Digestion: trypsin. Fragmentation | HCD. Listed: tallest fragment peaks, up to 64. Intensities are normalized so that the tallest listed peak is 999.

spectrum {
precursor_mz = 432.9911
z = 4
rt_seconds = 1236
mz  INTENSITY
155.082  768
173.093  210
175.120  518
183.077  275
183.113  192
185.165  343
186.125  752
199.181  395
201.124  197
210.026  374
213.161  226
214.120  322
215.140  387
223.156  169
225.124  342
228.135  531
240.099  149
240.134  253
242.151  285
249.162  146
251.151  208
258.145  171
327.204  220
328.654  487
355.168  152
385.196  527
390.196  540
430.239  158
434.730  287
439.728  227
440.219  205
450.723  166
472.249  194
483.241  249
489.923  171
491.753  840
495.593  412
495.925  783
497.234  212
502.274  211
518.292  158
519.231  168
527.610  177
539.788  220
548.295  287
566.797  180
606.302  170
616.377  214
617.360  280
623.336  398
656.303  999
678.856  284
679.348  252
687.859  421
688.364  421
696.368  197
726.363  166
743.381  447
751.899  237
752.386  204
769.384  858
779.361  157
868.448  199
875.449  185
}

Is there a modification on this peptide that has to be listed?
Modifications to report: none.

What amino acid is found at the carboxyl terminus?
Lysine, symbol K.

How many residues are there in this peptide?
Number of residues: 14.

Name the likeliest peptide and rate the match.
ILQELEKEEVKNEK [confident, 99%]

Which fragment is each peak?
390.20 = y3; 518.29 = y4; 617.36 = y5; 875.45 = y7; 502.27 = y8(2+); 566.80 = y9(2+); 623.34 = y10(2+); 687.86 = y11(2+); 751.90 = y12(2+); 258.15 = y2-18; 678.86 = y11-18(2+); 679.35 = y11-17(2+); 743.38 = y12-17(2+); 199.18 = a2; 688.36 = y11(2+) isotope

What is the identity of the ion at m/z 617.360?
m/z 617.360, ion y5, the last 5 residues (VKNEK), charge 1+.

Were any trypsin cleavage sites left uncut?
missed=2; after K7 and K11.

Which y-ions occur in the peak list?
y3, y4, y5, y7, y8, y9, y10, y11 and y12.